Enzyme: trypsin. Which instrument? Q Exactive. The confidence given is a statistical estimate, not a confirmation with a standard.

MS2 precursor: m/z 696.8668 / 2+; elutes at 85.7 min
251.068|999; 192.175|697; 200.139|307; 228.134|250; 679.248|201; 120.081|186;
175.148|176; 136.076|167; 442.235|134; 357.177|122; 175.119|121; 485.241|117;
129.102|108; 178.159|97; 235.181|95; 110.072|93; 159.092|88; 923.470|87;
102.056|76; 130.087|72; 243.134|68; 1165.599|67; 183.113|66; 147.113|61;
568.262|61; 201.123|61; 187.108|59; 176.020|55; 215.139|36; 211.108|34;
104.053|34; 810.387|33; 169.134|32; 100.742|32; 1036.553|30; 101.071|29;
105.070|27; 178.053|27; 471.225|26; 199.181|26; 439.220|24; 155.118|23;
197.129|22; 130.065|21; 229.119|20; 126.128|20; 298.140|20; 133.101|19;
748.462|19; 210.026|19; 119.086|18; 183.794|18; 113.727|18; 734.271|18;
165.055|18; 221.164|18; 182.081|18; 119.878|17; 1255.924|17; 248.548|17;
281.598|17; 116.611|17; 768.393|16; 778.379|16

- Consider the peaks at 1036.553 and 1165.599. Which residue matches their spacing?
  Spacing 129.046 -> glutamate (E), residue mass 129.043.

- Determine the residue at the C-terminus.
  Lysine, K.

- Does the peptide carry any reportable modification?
  No, there is none to report.

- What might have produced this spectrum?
  1) NLEILIEEYEK (confidence 99%)

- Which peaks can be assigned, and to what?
  y1 at 147.113, y3 at 439.220, y4 at 568.262, y6 at 810.387, y7 at 923.470, y8 at 1036.553, y9 at 1165.599, b2 at 228.134, b3 at 357.177, y1-H2O at 129.102, y1-NH3 at 130.087, b2-NH3 at 211.108, a2 at 200.139, imm(E) at 102.056, imm(Y) at 136.076

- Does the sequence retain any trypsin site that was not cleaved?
  No missed sites.

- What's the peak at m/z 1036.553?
  m/z 1036.553 is labelled y8, which refers to the last 8 residues (ILIEEYEK), charge 1+.

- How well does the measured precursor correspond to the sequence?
  theoretical_mz=696.8665; error=+0.5 ppm.